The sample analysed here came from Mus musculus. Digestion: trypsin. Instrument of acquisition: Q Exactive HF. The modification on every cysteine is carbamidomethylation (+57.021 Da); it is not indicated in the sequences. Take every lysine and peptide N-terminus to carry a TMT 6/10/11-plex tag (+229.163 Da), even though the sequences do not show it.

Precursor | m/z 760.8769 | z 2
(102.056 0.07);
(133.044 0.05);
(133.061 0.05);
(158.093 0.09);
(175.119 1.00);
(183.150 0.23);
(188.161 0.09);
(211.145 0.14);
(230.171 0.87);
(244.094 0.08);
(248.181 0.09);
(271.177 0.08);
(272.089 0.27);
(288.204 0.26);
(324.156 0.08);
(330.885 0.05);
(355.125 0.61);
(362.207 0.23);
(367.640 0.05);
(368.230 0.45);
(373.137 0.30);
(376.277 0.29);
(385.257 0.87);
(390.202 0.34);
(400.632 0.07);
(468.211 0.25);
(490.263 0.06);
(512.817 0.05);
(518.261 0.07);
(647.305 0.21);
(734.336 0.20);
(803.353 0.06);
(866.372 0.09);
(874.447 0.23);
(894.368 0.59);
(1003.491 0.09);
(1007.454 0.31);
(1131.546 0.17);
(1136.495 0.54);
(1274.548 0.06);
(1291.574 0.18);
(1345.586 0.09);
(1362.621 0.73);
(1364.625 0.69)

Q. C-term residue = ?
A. That is arginine (R).

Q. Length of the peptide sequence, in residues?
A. The peptide has 10 residues.

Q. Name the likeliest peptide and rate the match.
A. CQESCIEPIR
Probability: 0.99
Other candidates: none in contention

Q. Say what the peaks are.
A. 102.056 [E immonium] | 133.044 [C(cam) immonium] | 158.093 [y1-NH3] | 175.119 [y1] | 183.150 [internal-PI-CO] | 211.145 [internal-PI] | 230.171 [intact tag] | 271.177 [y2-NH3] | 288.204 [y2] | 362.207 [a1] | 368.230 [y3-NH3] | 385.257 [y3] | 390.202 [b1] | 490.263 [a2] | 518.261 [b2] | 647.305 [b3] | 734.336 [b4] | 866.372 [a5] | 874.447 [y7] | 894.368 [b5] | 1003.491 [y8] | 1007.454 [b6] | 1131.546 [y9] | 1136.495 [b7]

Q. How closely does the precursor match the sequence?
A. The theoretical m/z is 760.8736, which gives an error of +4.4 ppm.

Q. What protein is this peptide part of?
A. Keratin-associated protein (Krtap13-23, A0A571BEP9), residues 56 to 65; number of other genes with the same peptide: 3.

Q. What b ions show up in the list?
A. b1, b2, b3, b4, b5, b6 and b7.

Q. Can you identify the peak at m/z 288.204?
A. m/z 288.204 is labelled y2, which refers to the last 2 residues (IR), charge 1+.